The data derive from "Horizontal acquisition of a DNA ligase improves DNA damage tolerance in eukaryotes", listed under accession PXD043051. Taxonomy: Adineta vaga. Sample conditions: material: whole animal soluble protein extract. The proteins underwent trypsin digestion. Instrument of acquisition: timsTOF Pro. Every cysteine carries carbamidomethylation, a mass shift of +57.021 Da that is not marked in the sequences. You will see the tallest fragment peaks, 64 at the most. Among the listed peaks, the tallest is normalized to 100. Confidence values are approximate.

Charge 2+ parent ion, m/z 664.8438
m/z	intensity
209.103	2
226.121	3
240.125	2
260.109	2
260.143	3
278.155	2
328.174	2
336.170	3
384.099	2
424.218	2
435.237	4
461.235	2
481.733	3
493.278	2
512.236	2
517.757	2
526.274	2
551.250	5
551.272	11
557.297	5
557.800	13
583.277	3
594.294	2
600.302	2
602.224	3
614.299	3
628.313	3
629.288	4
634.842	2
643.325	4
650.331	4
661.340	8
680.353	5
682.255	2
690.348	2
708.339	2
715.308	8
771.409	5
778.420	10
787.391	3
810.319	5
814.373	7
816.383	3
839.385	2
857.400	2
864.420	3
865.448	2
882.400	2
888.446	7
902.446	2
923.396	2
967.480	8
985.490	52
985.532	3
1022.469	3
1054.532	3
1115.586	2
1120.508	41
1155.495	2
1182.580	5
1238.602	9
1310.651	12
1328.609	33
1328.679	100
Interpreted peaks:
278.16	y2 +MK
551.27	y4 +SW
650.33	y5 +V
787.39	y6 +H
888.45	y7 +T
985.49	y8 +P
557.30	y9++ +K
778.42	b7
865.45	b8 +S
526.27	b9++ +W
1182.58	b10 +M
260.14	y2-H2O
967.48	y8-H2O
424.22	b4-NH3
661.34	b6-H2O
517.76	b9-NH3++
583.28	b10-NH3++
1328.68	prec
435.24	int PTHV
Hits:
  TNKPTHVSWMK: 99%
Molecular formula: C59H93N17O16S; Matched intensity: 51%; Precursor neutral mass: 1327.673 Da; Stretches of unproven order: T1-N2